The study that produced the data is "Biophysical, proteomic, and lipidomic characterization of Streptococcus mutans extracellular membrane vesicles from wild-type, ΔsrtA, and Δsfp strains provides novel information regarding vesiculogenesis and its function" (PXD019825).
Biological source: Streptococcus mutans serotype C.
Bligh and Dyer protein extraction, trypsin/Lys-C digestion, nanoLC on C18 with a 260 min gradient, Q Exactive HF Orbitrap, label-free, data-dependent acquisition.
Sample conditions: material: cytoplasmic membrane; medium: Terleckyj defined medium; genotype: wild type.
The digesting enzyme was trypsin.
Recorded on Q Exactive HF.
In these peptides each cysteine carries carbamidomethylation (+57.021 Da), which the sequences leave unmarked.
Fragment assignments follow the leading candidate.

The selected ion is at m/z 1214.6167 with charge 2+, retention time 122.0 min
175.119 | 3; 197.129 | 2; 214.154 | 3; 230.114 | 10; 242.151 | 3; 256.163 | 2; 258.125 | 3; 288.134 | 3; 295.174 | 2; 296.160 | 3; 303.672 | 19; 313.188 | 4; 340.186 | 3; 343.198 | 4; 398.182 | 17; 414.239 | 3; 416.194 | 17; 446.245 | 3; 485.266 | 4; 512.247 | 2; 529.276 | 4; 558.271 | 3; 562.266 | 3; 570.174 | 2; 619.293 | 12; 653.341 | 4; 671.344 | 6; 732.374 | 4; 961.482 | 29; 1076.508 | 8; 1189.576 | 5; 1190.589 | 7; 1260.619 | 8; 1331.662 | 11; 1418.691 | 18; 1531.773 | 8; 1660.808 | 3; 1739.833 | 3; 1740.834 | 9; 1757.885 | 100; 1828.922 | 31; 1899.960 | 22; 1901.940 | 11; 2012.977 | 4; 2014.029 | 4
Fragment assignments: 175.119 (y1 +R) | 562.266 (y4 +NSW) | 619.293 (y5 +G) | 732.374 (y6 +I) | 961.482 (y8 +QT) | 1076.508 (y9 +D) | 1189.576 (y10 +L) | 1260.619 (y11 +A) | 1331.662 (y12 +A) | 1418.691 (y13 +S) | 1531.773 (y14 +L) | 1660.808 (y15 +E) | 1757.885 (y16 +P) | 1828.922 (y17 +A) | 1899.960 (y18 +A) | 288.134 (b2 +WT) | 416.194 (b3 +Q) | 529.276 (b4 +I) | 671.344 (b6 +AA) | 1740.834 (y16-NH3) | 398.182 (b3-H2O) | 512.247 (b4-NH3) | 653.341 (b6-H2O) | 214.154 (int QI-CO) | 230.114 (int TQ) | 242.151 (int QI) | 256.163 (int IAA) | 313.188 (int QIA) | 340.186 (int PEL) | 343.198 (int TQI)
Likeliest peptide: WTQIAAPELSAALDQTIGNSWR (confidence 99%)
Mods: none | Chemical formula: C108H166N30O34 | Monoisotopic mass: 2427.2183 Da | Matched intensity: 83% | Bond coverage: 17 of 21 | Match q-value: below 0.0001 | Organism: Streptococcus mutans | Neutral mass: 2427.219 Da